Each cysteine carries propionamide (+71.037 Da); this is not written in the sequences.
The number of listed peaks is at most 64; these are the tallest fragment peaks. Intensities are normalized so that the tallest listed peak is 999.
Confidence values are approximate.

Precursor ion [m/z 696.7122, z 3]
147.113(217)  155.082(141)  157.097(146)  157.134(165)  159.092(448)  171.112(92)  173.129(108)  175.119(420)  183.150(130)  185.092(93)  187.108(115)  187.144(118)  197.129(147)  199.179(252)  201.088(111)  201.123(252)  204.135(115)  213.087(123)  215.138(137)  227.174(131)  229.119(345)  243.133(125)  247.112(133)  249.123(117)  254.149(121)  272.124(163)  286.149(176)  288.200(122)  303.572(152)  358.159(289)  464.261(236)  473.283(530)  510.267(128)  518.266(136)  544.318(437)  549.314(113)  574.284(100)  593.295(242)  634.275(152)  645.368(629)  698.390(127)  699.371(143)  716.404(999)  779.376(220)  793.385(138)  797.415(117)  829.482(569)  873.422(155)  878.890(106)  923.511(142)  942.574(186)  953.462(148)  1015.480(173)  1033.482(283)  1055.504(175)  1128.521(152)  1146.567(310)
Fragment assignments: 175.12 is y1 +R, 473.28 is y4 +GLQ, 544.32 is y5 +A, 645.37 is y6 +T, 716.40 is y7 +A, 829.48 is y8 +L, 942.57 is y9 +I, 229.12 is b2 +LD, 358.16 is b3 +E, 1033.48 is b9, 1146.57 is b10 +I, 286.15 is y2-NH3, 698.39 is y7-H2O, 699.37 is y7-NH3, 1015.48 is b9-H2O, 201.12 is a2, 171.11 is int GL, 199.18 is int II-CO, 215.14 is int EL-CO, 227.17 is int II, 243.13 is int EL
Plausible peptides: {"LDELQEFSAIILATAGLQR": 0.90}
Mods: none
Calculated monoisotopic mass: 2087.1263 Da
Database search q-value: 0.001

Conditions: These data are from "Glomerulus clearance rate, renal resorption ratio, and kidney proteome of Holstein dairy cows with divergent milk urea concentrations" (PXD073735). organism=Bos taurus. Experimental condition: strain: German Holstein; material: kidney cortex and medulla; medium: total mixed ration, 15% crude protein. Enzyme used for proteolysis: trypsin. Mass spectrometer used: Q Exactive HF.